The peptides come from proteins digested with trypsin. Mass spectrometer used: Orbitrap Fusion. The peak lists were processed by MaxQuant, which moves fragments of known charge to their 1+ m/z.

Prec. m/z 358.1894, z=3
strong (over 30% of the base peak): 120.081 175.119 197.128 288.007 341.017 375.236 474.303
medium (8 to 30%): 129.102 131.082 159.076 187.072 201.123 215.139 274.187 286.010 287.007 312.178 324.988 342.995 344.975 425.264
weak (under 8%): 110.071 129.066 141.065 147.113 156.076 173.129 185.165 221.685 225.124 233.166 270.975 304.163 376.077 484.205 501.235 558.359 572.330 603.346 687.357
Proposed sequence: KADADFLHR
Chance of being right: 99%
Elemental formula: C47H73N15O14
Matched intensity: 21%
Bond coverage: 5 of 8
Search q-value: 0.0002
Order not fixed by the main ion series: K1-A4
Annotation: y1 at 175.119, immonium F at 120.081, y2 at 312.178, y3 at 425.264, immonium H at 110.071, y4 at 572.330, b5 at 501.235, y5 at 687.357, b5-NH3 at 484.205